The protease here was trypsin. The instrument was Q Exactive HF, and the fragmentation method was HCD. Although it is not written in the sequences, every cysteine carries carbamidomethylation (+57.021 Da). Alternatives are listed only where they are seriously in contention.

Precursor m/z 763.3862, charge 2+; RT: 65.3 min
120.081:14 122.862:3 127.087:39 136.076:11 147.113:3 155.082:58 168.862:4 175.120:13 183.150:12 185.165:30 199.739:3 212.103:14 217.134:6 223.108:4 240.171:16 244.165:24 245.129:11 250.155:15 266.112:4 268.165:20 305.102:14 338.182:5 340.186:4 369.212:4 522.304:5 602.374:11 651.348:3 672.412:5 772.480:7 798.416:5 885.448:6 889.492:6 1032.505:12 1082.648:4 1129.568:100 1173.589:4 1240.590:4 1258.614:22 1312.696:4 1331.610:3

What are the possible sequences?
1) GPIEPFSFEAIYR, probability 0.99

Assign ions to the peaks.
175.120 is y1 +R, 338.182 is y2 +Y, 522.304 is y4 +AI, 651.348 is y5 +E, 798.416 is y6 +F, 885.448 is y7 +S, 1129.568 is y9 +PF, 1258.614 is y10 +E, 155.082 is b2 +GP, 268.165 is b3 +I, 250.155 is b3-H2O, 127.087 is a2, 240.171 is a3, 217.134 is int PF-CO, 245.129 is int PF, 340.186 is int PIE, 120.081 is immonium F, 136.076 is immonium Y

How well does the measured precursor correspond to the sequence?
Calc. m/z 763.3879, error -2.2 ppm.

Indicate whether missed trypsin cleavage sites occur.
None present.

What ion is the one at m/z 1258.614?
m/z 1258.614 is labelled y10, which refers to the last 10 residues (EPFSFEAIYR), charge 1+.

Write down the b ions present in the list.
b2 and b3.